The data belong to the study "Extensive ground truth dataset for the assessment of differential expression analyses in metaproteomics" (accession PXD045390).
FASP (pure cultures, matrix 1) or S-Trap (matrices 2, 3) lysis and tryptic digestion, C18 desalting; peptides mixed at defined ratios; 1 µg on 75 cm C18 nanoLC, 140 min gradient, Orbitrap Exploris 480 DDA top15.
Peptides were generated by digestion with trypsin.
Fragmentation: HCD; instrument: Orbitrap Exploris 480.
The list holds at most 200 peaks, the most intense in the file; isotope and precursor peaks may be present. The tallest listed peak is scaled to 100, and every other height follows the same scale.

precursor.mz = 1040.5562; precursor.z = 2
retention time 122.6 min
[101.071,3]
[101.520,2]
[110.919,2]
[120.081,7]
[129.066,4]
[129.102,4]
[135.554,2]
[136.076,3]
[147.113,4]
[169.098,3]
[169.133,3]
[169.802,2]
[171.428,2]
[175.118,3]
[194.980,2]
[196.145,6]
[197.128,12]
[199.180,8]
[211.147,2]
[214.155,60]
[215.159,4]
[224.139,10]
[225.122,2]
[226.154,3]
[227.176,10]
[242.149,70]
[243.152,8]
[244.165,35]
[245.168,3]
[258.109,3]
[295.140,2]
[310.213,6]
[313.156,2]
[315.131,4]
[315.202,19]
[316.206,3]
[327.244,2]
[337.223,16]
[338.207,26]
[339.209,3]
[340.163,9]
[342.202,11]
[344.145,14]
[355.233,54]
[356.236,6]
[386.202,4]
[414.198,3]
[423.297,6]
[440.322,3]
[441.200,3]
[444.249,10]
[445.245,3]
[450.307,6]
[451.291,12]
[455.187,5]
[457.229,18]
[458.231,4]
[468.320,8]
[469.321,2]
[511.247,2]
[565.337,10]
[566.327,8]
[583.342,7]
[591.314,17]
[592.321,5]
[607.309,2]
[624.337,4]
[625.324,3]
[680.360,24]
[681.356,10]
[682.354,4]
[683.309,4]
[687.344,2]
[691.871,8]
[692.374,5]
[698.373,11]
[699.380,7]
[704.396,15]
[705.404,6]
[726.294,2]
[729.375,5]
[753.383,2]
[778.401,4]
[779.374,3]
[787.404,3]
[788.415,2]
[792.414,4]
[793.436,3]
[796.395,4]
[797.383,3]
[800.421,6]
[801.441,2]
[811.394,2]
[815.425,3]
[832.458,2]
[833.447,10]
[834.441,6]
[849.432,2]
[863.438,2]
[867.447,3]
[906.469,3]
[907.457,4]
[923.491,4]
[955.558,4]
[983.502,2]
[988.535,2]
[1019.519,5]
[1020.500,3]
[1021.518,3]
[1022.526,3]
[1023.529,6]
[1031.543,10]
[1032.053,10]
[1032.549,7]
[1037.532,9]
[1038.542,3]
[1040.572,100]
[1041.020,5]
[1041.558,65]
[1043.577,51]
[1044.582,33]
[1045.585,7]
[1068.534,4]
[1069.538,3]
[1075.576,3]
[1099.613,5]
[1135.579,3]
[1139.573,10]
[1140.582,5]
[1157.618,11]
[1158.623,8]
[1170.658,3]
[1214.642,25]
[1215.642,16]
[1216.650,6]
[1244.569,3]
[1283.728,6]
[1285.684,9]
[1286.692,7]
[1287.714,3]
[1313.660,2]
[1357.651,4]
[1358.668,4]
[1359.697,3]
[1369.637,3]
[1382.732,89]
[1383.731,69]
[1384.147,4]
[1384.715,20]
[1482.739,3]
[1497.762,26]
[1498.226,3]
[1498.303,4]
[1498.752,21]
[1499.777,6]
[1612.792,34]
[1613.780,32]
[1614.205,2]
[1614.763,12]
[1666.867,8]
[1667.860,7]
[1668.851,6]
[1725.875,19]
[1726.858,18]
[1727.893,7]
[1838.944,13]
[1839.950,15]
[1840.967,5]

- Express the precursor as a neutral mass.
  2079.098 Da = 2 × (m/z − 1.00728).

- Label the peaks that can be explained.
  y1 +K 147.113, y2 +P 244.165, y3 +A 315.202, y4 +E 444.249, y5 +F 591.314, y6 +L 704.396, y7 +E 833.447, y9 +PI 1043.577, y10 +N 1157.618, y11 +G 1214.642, y12 +A 1285.684, y13 +P 1382.732, y13^2 691.871, y14 +D 1497.762, y15 +D 1612.792, y16 +L 1725.875, y16^2 863.438, y17 +L 1838.944, b2 +QI 242.149, b3 +L 355.233, b4 +L 468.320, b5 +D 583.342, b6 +D 698.373, b9 +PAG 923.491, b10 +N 1037.532, y1-H2O 129.102, y2-H2O 226.154, y7-H2O 815.425, b2-H2O 224.139, b2-NH3 225.122, b3-H2O 337.223, b3-NH3 338.207, b4-H2O 450.307, b4-NH3 451.291, b5-H2O 565.337, b5-NH3 566.327, b6-H2O 680.360, b7-NH3 778.401, b8-NH3 849.432, b9-NH3 906.469, b10-H2O 1019.519, b10-NH3 1020.500, b13-NH3 1359.697, a1 101.071, a2 214.155, a3 327.244, a4 440.322, parent-H2O^2 1031.543, int AG 129.066, int PA 169.098, int IL-CO 199.180, int IL 227.176, int PAGN 340.163, int LLD 342.202, int LDD 344.145, int LDDP 441.200, int LLDD 457.229, immonium F 120.081, a2 M+1 215.159, b2 M+1 243.152, y2 M+1 245.168, y3 M+1 316.206, b3-NH3 M+1 339.209, b3 M+1 356.236, int LLDD M+1 458.231, b4 M+1 469.321, y5 M+1 592.321, y13^2 M+1 692.374, b6 M+1 699.380, y6 M+1 705.404, parent-H2O^2 M+1 1032.053, parent-H2O^2 M+2 1032.549, b10 M+1 1038.542, y9 M+1 1044.582, y9 M+2 1045.585, y10 M+1 1158.623, y11 M+1 1215.642, y11 M+2 1216.650, y12 M+1 1286.692, y13 M+1 1383.731, y17 M+1 1839.950, y17 M+2 1840.967

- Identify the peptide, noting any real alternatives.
  QILLDDPAGNPIELFEAPK
Chance of being right: 0.99

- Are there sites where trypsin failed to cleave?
  No.

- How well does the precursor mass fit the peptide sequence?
  Calculated m/z 1040.5517 implies an error of +4.3 ppm.

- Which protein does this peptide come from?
  VOC domain-containing protein (RL3182, Q1MEF7, Rhizobium johnstonii), residues 108 to 126 (other genes whose proteins hold it: 11).

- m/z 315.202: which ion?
  What appears at m/z 315.202 is y3, namely the last 3 residues (APK), charge 1+.